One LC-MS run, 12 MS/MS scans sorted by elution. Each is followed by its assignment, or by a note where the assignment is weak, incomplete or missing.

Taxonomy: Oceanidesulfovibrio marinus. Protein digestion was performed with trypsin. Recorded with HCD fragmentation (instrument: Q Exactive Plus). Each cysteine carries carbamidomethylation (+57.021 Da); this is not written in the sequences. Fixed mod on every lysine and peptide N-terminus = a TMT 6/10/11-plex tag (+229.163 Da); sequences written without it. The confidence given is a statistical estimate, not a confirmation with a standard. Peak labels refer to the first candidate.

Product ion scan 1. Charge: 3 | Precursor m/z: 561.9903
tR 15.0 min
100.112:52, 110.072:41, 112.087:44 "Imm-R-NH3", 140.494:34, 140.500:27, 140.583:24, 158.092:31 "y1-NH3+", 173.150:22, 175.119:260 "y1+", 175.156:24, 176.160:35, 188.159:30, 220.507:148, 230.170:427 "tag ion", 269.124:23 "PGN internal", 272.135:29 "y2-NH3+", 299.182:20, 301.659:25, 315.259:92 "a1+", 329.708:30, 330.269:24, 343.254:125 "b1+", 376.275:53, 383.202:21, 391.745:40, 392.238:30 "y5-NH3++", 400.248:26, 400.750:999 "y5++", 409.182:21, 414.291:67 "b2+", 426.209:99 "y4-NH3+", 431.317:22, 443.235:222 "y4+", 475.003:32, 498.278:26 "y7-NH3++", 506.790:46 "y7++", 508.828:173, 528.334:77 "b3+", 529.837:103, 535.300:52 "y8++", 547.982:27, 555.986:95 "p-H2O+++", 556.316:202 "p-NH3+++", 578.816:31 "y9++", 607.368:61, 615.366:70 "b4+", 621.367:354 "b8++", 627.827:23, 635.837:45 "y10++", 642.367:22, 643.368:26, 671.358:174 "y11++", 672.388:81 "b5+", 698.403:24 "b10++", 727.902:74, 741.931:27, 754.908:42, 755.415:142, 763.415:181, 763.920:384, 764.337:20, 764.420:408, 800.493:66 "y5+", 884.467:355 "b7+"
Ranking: {"IANSGPDKPGNR": "99%"}
Calculated monoisotopic mass: 1682.9470 Da
Matched intensity: 63%
Protein: C4-dicarboxylate ABC transporter substrate-binding protein (DQK91_02430, A0A6P1ZLW4)
Species: Oceanidesulfovibrio marinus

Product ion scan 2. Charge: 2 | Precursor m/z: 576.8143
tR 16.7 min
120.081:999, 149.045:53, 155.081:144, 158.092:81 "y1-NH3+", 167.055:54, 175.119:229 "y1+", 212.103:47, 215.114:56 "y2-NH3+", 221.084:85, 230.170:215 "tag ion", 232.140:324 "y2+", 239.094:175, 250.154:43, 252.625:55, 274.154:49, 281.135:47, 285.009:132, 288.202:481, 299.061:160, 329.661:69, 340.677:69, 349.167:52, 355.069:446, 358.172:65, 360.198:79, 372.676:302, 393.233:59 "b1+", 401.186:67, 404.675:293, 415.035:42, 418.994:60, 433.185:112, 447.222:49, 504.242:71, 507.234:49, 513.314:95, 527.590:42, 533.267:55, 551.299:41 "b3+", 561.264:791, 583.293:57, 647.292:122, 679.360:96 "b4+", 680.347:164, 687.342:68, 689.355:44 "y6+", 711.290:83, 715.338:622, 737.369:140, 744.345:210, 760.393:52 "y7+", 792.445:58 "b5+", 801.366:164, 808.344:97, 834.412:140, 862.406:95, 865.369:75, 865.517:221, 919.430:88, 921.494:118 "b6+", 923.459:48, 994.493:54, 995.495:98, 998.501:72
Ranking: {"YASQLEGR": "90%"}
Calculated monoisotopic mass: 1151.6138 Da
Matched intensity: 15%
Protein: Phosphoribosylaminoimidazole-succinocarboxamide synthase (purC, A0ABX6NNK1)
Species: Oceanidesulfovibrio marinus

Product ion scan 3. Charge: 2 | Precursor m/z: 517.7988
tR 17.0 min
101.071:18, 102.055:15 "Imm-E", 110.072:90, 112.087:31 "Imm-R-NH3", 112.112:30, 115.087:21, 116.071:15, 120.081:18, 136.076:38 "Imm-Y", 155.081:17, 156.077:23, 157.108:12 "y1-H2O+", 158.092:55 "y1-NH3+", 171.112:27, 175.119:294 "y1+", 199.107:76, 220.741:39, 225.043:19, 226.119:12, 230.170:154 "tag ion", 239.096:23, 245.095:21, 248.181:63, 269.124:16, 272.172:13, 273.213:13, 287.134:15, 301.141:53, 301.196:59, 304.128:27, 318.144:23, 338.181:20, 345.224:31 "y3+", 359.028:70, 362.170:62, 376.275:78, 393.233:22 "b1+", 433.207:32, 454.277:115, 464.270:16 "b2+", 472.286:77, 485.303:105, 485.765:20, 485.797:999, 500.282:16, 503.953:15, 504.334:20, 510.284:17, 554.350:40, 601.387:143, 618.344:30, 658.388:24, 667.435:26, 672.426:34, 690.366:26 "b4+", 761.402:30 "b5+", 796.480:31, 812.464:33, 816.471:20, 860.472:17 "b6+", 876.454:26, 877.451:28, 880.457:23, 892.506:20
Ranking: {"YAPEAVR": "90%"}
Calculated monoisotopic mass: 1033.5759 Da
Matched intensity: 21%
Protein: Glycerol dehydrogenase (DQK91_18100, A0A6P1ZBV2)
Species: Oceanidesulfovibrio marinus

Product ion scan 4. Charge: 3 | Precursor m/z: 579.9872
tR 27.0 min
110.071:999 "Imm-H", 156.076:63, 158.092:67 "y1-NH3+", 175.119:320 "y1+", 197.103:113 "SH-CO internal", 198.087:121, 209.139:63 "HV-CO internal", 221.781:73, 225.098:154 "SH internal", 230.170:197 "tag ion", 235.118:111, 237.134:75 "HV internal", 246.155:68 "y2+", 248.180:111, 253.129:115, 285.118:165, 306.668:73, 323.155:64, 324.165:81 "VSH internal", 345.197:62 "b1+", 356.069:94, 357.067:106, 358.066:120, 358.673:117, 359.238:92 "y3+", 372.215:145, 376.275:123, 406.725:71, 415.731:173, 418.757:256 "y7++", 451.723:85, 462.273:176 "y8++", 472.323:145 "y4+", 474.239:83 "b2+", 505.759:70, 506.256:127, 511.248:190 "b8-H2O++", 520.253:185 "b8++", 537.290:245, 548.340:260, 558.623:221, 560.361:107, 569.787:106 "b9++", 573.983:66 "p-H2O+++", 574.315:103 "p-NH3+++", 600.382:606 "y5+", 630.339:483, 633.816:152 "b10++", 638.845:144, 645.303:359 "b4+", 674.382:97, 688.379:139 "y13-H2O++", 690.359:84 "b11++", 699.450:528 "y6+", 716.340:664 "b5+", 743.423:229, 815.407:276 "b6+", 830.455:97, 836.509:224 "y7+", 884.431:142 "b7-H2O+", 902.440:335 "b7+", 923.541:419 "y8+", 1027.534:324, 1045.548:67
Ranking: {"DEGNAVSHVQLLAR": "99%"}
Calculated monoisotopic mass: 1736.9372 Da
Matched intensity: 63%

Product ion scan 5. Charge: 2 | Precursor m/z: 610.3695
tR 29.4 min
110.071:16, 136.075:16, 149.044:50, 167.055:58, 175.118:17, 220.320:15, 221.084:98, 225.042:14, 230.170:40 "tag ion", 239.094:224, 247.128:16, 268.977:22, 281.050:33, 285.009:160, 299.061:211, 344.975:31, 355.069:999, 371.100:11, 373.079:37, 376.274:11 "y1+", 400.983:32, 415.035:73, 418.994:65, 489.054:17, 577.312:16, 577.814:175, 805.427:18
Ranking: {"GIEDLSK": "60%", "anything else": "40%"}

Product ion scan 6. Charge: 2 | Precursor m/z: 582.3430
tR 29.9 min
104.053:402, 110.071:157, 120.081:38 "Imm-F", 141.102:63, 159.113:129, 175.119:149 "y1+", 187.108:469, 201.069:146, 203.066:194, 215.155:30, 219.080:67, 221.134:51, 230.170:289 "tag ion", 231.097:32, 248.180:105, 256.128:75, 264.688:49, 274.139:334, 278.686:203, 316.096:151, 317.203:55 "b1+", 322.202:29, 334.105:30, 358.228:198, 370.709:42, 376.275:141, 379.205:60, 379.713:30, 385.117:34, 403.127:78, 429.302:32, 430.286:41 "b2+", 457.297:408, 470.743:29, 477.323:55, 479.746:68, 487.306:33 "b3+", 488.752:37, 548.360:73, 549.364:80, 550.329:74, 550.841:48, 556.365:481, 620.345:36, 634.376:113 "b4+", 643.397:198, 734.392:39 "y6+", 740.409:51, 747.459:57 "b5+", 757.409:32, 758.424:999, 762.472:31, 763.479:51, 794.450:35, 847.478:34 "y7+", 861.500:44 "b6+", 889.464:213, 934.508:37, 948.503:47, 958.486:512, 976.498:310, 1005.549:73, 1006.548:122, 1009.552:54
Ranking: {"SIGFINQR": "90%"}
Calculated monoisotopic mass: 1162.6661 Da
Matched intensity: 11%
Protein: MCE family protein (DQK91_08325, A0A6P1ZIE9)
Species: Oceanidesulfovibrio marinus

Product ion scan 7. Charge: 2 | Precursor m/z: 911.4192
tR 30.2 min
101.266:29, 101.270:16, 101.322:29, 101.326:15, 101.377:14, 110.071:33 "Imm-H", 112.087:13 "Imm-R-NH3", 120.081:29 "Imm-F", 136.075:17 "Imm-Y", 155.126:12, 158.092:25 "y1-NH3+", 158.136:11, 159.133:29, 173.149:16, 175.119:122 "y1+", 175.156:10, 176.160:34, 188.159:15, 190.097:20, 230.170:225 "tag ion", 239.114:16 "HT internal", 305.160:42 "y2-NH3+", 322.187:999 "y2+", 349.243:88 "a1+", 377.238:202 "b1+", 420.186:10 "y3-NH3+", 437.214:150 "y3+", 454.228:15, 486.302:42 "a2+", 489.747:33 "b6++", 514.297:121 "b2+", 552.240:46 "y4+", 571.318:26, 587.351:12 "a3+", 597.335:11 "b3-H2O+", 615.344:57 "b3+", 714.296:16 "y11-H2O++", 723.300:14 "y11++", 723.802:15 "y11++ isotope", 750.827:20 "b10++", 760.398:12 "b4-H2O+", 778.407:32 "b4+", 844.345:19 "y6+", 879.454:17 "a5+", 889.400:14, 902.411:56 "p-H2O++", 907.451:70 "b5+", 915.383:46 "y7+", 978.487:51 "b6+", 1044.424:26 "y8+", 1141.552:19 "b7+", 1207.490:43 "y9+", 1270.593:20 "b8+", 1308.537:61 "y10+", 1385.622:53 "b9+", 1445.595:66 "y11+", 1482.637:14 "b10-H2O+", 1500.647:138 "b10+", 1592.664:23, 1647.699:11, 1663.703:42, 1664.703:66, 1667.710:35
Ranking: {"FHTYEAYEDDFR": "99%"}
Calculated monoisotopic mass: 1820.8209 Da
Matched intensity: 87%
Protein: Menaquinol oxidoreductase (DQK91_17335, A0A6P1ZDW8)
Species: Oceanidesulfovibrio marinus

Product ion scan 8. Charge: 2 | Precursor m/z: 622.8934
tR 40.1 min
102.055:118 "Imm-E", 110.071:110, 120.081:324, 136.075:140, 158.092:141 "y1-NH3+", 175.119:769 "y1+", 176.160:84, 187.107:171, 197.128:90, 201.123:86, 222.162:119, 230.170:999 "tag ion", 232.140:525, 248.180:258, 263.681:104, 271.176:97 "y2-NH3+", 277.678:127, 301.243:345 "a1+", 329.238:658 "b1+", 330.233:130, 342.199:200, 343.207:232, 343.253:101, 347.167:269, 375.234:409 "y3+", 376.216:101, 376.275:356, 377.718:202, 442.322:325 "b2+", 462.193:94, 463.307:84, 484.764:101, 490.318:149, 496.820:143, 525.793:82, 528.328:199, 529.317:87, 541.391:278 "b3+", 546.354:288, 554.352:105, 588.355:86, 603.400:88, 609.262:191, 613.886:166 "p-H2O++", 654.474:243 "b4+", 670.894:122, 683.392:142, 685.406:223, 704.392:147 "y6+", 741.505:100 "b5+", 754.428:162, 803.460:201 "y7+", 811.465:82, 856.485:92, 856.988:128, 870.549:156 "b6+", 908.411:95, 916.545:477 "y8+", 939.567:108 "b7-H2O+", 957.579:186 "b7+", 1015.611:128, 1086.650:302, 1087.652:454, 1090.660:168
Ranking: {"VIVISESIR": "99%"}
Calculated monoisotopic mass: 1243.7703 Da
Matched intensity: 44%
Protein: Glycosyltransferase family 4 protein (E8L03_20225, A0ABX6NLK0)
Species: Oceanidesulfovibrio marinus

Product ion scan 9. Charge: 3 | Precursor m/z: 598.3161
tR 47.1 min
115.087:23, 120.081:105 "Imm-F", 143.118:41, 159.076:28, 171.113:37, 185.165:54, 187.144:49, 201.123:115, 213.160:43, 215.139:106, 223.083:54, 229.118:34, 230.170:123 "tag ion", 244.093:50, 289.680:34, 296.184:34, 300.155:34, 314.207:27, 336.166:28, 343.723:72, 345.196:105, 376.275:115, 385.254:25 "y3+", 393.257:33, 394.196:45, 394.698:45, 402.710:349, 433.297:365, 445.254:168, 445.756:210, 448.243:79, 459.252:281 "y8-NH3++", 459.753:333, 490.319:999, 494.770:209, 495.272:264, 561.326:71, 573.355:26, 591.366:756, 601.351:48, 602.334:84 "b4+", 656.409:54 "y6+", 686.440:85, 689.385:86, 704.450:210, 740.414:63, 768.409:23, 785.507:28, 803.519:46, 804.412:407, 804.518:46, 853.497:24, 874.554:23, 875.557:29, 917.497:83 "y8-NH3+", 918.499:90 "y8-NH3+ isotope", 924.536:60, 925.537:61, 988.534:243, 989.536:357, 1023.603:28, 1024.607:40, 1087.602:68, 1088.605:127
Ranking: {"SAVDPCFMGTIPLR": "60%", "anything else": "40%"}
Probably mixed in: AM[+15.9949]LQDIAVLTGGK/3 at m/z 597.69, with 376.275 -> y1+, 433.297 -> y2+, 448.243 -> b2+, 490.319 -> y3+, 561.326 -> b3+, 591.366 -> y4+, 689.385 -> b4+, 704.450 -> y5+, 803.519 -> y6+, 804.412 -> b5+, 874.554 -> y7+, 988.534 -> b7+, 1087.602 -> b8+

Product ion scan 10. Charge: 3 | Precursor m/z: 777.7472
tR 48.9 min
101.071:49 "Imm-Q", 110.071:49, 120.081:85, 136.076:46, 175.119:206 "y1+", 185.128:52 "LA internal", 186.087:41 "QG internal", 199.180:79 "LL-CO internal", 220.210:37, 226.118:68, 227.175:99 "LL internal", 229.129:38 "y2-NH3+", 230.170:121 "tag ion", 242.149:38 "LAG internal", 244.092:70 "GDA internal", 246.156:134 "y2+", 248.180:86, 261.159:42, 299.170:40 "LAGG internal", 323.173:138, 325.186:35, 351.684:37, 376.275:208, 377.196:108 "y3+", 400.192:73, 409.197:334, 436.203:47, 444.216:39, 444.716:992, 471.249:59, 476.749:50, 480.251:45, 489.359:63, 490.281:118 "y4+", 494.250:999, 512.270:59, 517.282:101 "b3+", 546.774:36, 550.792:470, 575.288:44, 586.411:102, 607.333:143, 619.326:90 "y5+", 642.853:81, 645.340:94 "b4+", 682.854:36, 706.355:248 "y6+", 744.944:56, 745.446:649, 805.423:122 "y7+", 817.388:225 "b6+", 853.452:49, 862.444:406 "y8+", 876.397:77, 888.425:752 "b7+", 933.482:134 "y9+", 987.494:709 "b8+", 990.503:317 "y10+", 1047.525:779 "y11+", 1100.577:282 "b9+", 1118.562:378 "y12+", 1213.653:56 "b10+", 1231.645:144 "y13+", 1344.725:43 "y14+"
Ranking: {"ESAQGDAVLLAGGAGVSELMAR": "99%"}
Calculated monoisotopic mass: 2330.2103 Da
Matched intensity: 53%
Protein: Alpha-1,4-glucan:maltose-1-phosphate maltosyltransferase (glgE, A0ABX6NFE2)
Species: Oceanidesulfovibrio marinus

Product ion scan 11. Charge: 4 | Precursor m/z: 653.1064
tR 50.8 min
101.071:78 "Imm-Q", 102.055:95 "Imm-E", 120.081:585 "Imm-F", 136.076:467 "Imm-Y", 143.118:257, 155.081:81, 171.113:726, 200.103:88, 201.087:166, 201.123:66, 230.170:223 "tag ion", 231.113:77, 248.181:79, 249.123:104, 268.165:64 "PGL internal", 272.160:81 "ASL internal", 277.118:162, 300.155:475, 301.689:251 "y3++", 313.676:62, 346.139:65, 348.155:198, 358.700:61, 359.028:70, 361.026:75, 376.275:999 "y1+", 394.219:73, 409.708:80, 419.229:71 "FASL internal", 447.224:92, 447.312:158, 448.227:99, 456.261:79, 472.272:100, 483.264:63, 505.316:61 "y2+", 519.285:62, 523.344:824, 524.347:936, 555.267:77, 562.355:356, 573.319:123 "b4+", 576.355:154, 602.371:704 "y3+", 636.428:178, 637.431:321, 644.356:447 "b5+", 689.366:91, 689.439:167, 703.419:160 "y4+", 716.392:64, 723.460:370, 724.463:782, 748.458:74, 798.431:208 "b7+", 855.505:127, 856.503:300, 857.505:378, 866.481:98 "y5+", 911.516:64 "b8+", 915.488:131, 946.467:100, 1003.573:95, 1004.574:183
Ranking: {"QGASAPGLSGFASLAAQYTPEK": "90%"}
Calculated monoisotopic mass: 2608.3903 Da
Matched intensity: 34%

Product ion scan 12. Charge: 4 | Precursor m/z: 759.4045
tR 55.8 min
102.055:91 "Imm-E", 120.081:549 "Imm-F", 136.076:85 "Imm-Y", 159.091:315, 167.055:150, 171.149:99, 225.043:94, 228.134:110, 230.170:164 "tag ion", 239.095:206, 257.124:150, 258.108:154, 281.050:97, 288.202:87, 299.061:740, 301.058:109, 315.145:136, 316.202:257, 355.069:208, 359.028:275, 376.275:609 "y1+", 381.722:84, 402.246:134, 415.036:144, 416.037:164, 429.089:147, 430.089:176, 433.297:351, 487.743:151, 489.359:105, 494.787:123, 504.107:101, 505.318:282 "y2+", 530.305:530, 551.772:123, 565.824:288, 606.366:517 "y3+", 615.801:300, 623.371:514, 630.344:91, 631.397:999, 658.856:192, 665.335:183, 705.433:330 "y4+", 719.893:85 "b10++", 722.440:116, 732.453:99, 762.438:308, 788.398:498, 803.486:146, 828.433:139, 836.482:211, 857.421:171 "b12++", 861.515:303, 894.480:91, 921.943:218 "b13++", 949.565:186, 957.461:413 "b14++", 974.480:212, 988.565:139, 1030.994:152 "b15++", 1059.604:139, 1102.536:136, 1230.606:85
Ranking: {"LEPIEHLYVDCDEAFLGVVTEK": "90%"}
Calculated monoisotopic mass: 3033.5775 Da
Matched intensity: 25%
Protein: Large ribosomal subunit assembly factor BipA (typA, A0A6P1ZH34)
Species: Oceanidesulfovibrio marinus